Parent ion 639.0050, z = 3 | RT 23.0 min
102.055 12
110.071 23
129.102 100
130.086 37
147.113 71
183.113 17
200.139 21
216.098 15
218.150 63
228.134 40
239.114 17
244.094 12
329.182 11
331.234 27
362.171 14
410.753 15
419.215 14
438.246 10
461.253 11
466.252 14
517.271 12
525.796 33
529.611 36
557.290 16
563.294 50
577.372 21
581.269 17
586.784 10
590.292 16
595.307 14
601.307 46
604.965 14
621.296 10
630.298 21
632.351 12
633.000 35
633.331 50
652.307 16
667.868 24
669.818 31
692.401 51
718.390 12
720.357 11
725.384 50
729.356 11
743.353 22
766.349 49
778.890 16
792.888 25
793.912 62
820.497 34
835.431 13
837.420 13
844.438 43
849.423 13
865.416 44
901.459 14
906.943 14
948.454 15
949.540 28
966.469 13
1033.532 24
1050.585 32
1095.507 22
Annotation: imm. E at 102.055 | imm. H at 110.071 | y1-H2O at 129.102 | y1-NH3 at 130.086 | y1 at 147.113 | a2 at 200.139 | NT internal at 216.098 | y2 at 218.150 | b2 at 228.134 | TH internal at 239.114 | DAG internal at 244.094 | b3 at 329.182 | y3 at 331.234 | DFV internal at 362.171 | y7²⁺ at 410.753 | y9²⁺ at 525.796 | y15³⁺ at 529.611 | y16³⁺ at 563.294 | y5 at 577.372 | b5 at 581.269 | y17³⁺ at 601.307 | y12²⁺ at 632.351 | parent-H2O³⁺ at 633.000 | parent-NH3³⁺ at 633.331 | b6 at 652.307 | y13²⁺ at 667.868 | b13²⁺ at 669.818 | y6 at 692.401 | y14²⁺ at 725.384 | b14²⁺ at 743.353 | b8 at 766.349 | b15²⁺ at 792.888 | y15²⁺ at 793.912 | y7 at 820.497 | y16-H2O²⁺ at 835.431 | a9 at 837.420 | y16²⁺ at 844.438 | b16²⁺ at 849.423 | b9 at 865.416 | y17²⁺ at 901.459 | b10-H2O at 948.454 | y8 at 949.540 | b10 at 966.469 | y9 at 1050.585 | b11 at 1095.507
ID: LNTHDAGGVTEKDFVLAK
Reliability: near certain
Chemical formula: C84H135N23O28; Precursor error: +4.4 ppm; Share of listed intensity explained: 84%; Cleavages seen: 16 of 17; Neutral mass: 1913.993 Da; Order not fixed by the main ion series: none

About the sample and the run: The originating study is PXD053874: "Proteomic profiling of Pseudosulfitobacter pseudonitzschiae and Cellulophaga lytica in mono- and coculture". Organisms in this study: Cellulophaga lytica and Pseudosulfitobacter pseudonitzschiae. The sample: material: cells from agar colonies; medium: RMAR agar (1.2% agar). The digestion used trypsin. MS2 spectra: HCD, acquired on Orbitrap Exploris 480.